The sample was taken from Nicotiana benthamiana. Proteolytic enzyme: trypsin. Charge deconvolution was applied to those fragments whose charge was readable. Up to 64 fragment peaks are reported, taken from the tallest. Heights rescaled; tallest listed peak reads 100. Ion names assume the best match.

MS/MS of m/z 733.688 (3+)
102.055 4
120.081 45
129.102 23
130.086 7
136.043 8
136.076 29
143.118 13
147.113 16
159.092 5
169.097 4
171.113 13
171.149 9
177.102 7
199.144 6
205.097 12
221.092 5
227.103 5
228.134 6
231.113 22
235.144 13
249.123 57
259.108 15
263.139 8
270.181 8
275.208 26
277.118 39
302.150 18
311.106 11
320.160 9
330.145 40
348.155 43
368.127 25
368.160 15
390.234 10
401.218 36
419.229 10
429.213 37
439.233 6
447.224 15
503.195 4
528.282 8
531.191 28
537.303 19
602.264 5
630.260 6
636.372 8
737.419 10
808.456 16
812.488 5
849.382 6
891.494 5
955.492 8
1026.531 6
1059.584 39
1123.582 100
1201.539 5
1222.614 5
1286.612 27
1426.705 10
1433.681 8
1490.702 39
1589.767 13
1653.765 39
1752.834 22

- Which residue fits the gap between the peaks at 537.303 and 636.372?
  Here the gap is 99.069, a match for valine (V) with its residue mass of 99.068.

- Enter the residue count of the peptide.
  Peptide length = 19 residues.

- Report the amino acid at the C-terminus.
  K (lysine).

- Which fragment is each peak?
  147.11 -> y1 +K, 275.21 -> y2 +K, 390.23 -> y3 +D, 537.30 -> y4 +F, 636.37 -> y5 +V, 737.42 -> y6 +T, 808.46 -> y7 +A, 955.49 -> y8 +M(ox), 1026.53 -> y9 +A, 1123.58 -> y10 +P, 1286.61 -> y11 +M(diox), 1433.68 -> y12 +F, 1490.70 -> y13 +G, 1653.77 -> y14 +Y, 1752.83 -> y15 +V, 277.12 -> b2 +EF, 348.16 -> b3 +A, 447.22 -> b4 +V, 129.10 -> y1-H2O, 130.09 -> y1-NH3, 891.49 -> y8-CH4SO, 1059.58 -> y10-CH4SO, 1222.61 -> y11-CH4SO, 1426.71 -> y13-CH4SO, 1589.77 -> y14-CH4SO, 259.11 -> b2-H2O, 330.15 -> b3-H2O, 429.21 -> b4-H2O, 528.28 -> b5-H2O, 102.06 -> a1, 249.12 -> a2, 320.16 -> a3, 419.23 -> a4, 143.12 -> internal AV-CO, 169.10 -> internal PA, 171.11 -> internal AV, 171.15 -> internal VV-CO, 177.10 -> internal GF-CO, 199.14 -> internal VV, 205.10 -> internal GF, 221.09 -> internal YG, 235.14 -> internal VY-CO, 263.14 -> internal VY, 270.18 -> internal AVV, 311.11 -> internal FM(diox), 368.13 -> internal GFM(diox), 368.16 -> internal YGF, 531.19 -> internal YGFM(diox), 120.08 -> imm. F, 136.08 -> imm. Y

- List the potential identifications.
  EFAVVYGFM(diox)PAM(ox)ATVFDKK
Assignment confidence: 0.90

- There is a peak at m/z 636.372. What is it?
  m/z 636.372, ion y5, the last 5 residues (VFDKK), charge 1+.

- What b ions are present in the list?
  b2, b3 and b4.